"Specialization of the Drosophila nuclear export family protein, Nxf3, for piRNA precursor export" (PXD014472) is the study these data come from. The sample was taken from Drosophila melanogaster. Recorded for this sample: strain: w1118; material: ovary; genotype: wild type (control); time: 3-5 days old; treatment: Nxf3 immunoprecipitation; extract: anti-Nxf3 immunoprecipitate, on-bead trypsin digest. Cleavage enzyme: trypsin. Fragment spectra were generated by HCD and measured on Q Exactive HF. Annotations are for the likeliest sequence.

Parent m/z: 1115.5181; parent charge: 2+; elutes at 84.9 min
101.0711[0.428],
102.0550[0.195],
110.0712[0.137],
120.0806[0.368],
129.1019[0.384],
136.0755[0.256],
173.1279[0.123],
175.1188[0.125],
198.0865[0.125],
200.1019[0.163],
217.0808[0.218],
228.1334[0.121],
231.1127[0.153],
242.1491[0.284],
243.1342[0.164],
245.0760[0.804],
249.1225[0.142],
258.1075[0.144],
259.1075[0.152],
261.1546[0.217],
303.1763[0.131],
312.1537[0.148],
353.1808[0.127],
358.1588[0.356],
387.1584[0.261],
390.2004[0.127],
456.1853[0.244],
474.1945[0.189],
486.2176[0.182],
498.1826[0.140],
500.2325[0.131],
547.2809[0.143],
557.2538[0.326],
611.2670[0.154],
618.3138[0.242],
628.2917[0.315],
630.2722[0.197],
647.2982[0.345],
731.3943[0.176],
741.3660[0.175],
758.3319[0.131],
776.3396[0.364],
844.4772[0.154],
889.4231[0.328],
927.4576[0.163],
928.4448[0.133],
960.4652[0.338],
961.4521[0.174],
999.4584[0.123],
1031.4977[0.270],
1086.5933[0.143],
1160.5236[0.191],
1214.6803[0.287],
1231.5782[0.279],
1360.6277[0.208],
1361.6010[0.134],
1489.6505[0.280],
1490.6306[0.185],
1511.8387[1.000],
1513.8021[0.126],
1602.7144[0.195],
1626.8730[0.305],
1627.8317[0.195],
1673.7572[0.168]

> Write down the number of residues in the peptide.
Residues: 20.

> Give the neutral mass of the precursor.
With 1.00728 as the proton mass, (m/z − 1.00728) × 2 = 2229.022 Da.

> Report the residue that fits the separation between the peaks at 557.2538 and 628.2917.
Peak-to-peak difference 71.0379; matches alanine (A), residue mass 71.0371.

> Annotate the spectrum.
y2 +NK (261.15), y3 +E (390.20), y5 +QE (647.30), y6 +E (776.34), y7 +L (889.42), y8 +A (960.47), y9 +A (1031.50), y11 +AE (1231.58), y12 +E (1360.63), y13 +E (1489.65), b2 +DE (245.08), b3 +L (358.16), b4 +Q (486.22), b5 +A (557.25), b6 +A (628.29), b9 +LEE (999.46), y1-18 (129.10), y5-17 (630.27), y6-18 (758.33), b6-17 (611.27), a2 (217.08), int(QA) (200.10), int(LQ) (242.15), int(EL) (243.13), int(EQ) (258.11), int(LEQE) (500.23), imm Q (101.07), imm E (102.06)

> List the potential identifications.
{"DELQAALEEAEAALEQEENK": "99%"}

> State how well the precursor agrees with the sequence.
-3.1 ppm, based on a calculated m/z of 1115.5215.

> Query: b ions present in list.
b2, b3, b4, b5, b6 and b9.